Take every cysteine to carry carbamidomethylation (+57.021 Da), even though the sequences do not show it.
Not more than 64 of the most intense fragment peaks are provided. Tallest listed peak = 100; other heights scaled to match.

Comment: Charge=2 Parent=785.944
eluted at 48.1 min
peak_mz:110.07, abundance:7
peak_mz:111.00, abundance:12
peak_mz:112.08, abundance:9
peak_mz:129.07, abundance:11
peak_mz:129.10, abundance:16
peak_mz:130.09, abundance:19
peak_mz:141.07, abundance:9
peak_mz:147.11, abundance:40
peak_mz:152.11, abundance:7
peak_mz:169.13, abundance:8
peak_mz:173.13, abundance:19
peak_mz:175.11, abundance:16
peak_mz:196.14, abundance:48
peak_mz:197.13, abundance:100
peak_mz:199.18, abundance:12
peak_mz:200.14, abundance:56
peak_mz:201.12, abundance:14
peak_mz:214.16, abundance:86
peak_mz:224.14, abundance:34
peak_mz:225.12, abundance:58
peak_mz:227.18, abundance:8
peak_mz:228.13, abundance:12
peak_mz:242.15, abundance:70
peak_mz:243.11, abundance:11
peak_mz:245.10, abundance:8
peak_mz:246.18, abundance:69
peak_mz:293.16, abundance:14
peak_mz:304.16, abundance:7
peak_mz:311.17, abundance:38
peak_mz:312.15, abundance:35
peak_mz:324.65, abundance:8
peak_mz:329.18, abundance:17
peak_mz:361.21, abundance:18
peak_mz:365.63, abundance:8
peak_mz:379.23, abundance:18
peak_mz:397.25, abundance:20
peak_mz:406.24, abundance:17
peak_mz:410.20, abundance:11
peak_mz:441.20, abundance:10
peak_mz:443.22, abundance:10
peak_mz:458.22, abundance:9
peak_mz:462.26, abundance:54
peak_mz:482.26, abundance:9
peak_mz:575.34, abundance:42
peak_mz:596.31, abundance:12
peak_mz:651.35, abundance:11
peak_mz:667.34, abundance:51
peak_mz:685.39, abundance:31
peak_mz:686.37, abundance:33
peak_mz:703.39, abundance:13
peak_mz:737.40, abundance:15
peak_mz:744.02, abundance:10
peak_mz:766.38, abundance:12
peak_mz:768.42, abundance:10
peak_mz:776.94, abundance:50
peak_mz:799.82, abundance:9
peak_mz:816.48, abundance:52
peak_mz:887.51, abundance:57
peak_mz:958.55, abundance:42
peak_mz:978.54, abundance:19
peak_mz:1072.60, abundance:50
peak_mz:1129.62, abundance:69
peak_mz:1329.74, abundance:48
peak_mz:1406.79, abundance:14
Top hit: QLSLGNAALQITDVK
Assignment confidence: high
PTMs: none
Calculated mass: 1569.8726 Da
Matched intensity: 70%
Residues whose order the peaks leave open: Q1-L2
Interpreted peaks:
peak_mz:110.07, abundance:7, label:n/a
peak_mz:111.00, abundance:12, label:n/a
peak_mz:112.08, abundance:9, label:n/a
peak_mz:129.07, abundance:11, label:n/a
peak_mz:129.10, abundance:16, label:y1-H2O
peak_mz:130.09, abundance:19, label:y1-NH3
peak_mz:141.07, abundance:9, label:n/a
peak_mz:147.11, abundance:40, label:y1
peak_mz:152.11, abundance:7, label:n/a
peak_mz:169.13, abundance:8, label:n/a
peak_mz:173.13, abundance:19, label:internal LS-CO
peak_mz:175.11, abundance:16, label:n/a
peak_mz:196.14, abundance:48, label:n/a
peak_mz:197.13, abundance:100, label:n/a
peak_mz:199.18, abundance:12, label:n/a
peak_mz:200.14, abundance:56, label:n/a
peak_mz:201.12, abundance:14, label:internal LS
peak_mz:214.16, abundance:86, label:a2
peak_mz:224.14, abundance:34, label:b2-H2O
peak_mz:225.12, abundance:58, label:b2-NH3
peak_mz:227.18, abundance:8, label:n/a
peak_mz:228.13, abundance:12, label:n/a
peak_mz:242.15, abundance:70, label:b2
peak_mz:243.11, abundance:11, label:internal GNA
peak_mz:245.10, abundance:8, label:n/a
peak_mz:246.18, abundance:69, label:y2
peak_mz:293.16, abundance:14, label:n/a
peak_mz:304.16, abundance:7, label:n/a
peak_mz:311.17, abundance:38, label:b3-H2O
peak_mz:312.15, abundance:35, label:b3-NH3
peak_mz:324.65, abundance:8, label:n/a
peak_mz:329.18, abundance:17, label:b3
peak_mz:361.21, abundance:18, label:y3
peak_mz:365.63, abundance:8, label:n/a
peak_mz:379.23, abundance:18, label:n/a
peak_mz:397.25, abundance:20, label:n/a
peak_mz:406.24, abundance:17, label:n/a
peak_mz:410.20, abundance:11, label:n/a
peak_mz:441.20, abundance:10, label:n/a
peak_mz:443.22, abundance:10, label:n/a
peak_mz:458.22, abundance:9, label:internal QITD
peak_mz:462.26, abundance:54, label:y4
peak_mz:482.26, abundance:9, label:b5-NH3
peak_mz:575.34, abundance:42, label:y5
peak_mz:596.31, abundance:12, label:b6-NH3
peak_mz:651.35, abundance:11, label:n/a
peak_mz:667.34, abundance:51, label:b7-NH3
peak_mz:685.39, abundance:31, label:y6-H2O
peak_mz:686.37, abundance:33, label:y6-NH3
peak_mz:703.39, abundance:13, label:y6
peak_mz:737.40, abundance:15, label:b8-H2O
peak_mz:744.02, abundance:10, label:n/a
peak_mz:766.38, abundance:12, label:n/a
peak_mz:768.42, abundance:10, label:n/a
peak_mz:776.94, abundance:50, label:precursor-H2O(2+)
peak_mz:799.82, abundance:9, label:n/a
peak_mz:816.48, abundance:52, label:y7
peak_mz:887.51, abundance:57, label:y8
peak_mz:958.55, abundance:42, label:y9
peak_mz:978.54, abundance:19, label:b10-H2O
peak_mz:1072.60, abundance:50, label:y10
peak_mz:1129.62, abundance:69, label:y11
peak_mz:1329.74, abundance:48, label:y13
peak_mz:1406.79, abundance:14, label:n/a

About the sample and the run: Taxon: Homo sapiens. Spectra were acquired by HCD fragmentation.